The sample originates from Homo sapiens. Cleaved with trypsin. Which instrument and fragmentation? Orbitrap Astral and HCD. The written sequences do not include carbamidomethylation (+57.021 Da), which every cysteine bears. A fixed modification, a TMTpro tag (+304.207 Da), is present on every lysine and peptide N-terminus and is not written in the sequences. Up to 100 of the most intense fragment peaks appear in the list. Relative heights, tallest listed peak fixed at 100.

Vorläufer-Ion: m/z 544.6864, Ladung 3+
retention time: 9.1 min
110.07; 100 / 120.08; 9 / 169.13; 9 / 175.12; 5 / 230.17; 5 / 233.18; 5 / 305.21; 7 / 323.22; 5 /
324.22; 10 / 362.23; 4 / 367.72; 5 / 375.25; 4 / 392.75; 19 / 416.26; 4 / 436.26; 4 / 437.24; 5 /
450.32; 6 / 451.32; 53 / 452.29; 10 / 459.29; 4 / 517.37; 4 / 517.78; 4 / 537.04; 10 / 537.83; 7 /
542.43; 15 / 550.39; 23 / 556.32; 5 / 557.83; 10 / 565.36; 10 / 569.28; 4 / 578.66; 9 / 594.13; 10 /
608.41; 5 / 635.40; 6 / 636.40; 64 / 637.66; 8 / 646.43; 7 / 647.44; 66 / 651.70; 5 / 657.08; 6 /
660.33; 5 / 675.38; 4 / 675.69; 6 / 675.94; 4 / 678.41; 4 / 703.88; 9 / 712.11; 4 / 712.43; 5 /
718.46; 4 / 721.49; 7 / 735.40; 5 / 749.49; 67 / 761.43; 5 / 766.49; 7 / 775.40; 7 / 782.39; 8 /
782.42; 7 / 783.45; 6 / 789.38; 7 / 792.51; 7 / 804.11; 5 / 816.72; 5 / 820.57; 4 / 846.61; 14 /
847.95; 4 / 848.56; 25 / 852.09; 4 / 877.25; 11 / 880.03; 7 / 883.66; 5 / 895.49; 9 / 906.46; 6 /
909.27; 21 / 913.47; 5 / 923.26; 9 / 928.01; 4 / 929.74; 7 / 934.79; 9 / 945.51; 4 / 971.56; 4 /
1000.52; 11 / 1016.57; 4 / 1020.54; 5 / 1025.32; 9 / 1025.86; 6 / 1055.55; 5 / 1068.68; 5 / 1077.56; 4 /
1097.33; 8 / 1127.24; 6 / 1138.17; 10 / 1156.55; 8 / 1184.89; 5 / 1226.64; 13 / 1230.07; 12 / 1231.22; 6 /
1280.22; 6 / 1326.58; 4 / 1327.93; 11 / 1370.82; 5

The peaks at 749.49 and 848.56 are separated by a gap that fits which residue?
The step is 99.07; valine (V) has residue mass 99.07 and matches it.

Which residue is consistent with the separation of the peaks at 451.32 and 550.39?
A difference of 99.07 is observed; it matches valine (V), residue mass 99.07.

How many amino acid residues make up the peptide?
Residue count: 9.

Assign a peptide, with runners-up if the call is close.
FLAIVHPVK
Confidence in the match: 0.99

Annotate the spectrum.
imm H = 110.07; imm F = 120.08; intact tag = 305.21; y3^2 = 324.22; y4^2 = 392.75; y1 = 451.32; b1 = 452.29; y2 = 550.39; b2 = 565.36; a3 = 608.41; b3 = 636.40; y3 = 647.44; a4 = 721.49; b4 = 749.49; y4-H2O = 766.49; b5 = 848.56

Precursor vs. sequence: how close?
From the calculated m/z, 544.6879, an error of -2.8 ppm follows.

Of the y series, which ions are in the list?
y1, y2, y3 and y4.